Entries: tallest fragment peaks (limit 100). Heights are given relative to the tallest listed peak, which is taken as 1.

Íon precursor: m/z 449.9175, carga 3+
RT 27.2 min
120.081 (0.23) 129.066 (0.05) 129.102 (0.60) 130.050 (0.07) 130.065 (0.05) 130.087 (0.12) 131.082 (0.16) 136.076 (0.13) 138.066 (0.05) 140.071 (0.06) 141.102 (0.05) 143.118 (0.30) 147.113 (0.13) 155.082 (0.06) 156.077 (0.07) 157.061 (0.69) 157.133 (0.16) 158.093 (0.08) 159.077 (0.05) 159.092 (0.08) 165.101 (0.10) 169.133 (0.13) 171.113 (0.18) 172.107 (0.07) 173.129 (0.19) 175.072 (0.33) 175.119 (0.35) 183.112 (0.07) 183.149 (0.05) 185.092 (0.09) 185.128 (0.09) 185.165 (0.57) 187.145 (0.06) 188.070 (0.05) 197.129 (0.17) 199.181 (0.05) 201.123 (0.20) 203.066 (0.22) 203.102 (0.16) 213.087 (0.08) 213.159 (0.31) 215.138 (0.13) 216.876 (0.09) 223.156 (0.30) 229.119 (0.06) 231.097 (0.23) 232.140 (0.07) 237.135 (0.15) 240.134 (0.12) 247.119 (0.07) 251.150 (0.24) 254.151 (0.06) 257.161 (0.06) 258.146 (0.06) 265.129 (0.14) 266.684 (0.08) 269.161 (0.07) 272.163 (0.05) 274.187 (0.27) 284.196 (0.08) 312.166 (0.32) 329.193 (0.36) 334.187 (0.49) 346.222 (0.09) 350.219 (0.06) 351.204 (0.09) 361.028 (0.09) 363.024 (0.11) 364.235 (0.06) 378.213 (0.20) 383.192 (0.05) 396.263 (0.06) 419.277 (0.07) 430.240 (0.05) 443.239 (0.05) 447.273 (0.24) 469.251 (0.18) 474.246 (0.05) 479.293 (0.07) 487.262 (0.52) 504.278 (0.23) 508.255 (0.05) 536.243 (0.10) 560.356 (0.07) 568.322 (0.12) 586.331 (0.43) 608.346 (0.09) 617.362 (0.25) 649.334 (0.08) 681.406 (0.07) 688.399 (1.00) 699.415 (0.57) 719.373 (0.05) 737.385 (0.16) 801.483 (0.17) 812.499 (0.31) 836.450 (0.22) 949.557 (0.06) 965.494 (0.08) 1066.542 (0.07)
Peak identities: 175.119 is y1; 232.140 is y2; 329.193 is y3; 165.101 is y3^2; 430.240 is y4; 487.262 is y5; 586.331 is y6; 699.415 is y7; 812.499 is y8; 949.557 is y9; 203.066 is b2; 536.243 is b5; 649.334 is b6; 158.093 is y1-NH3; 312.166 is y3-NH3; 469.251 is y5-H2O; 568.322 is y6-H2O; 681.406 is y7-H2O; 175.072 is a2; 508.255 is a5; 240.134 is int VGT-H2O; 258.146 is int VGT; 334.187 is int PVH; 350.219 is int VHI; 364.235 is int HII; 447.273 is int PVHI; 560.356 is int PVHII
Possible peptides:
1. SDPVHIIVGTPGR (prob. 0.99)
Modified residues: none | Elemental formula: C59H98N18O18 | Matched intensity: 33% | Cleavages seen: 10 of 12 | Order taken from the database: S1-D2, P3-V4

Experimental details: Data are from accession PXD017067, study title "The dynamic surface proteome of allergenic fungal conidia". Sample conditions: organism: Alternaria alternata; material: resting conidia. Proteolysis: trypsin. Instrument: Q Exactive.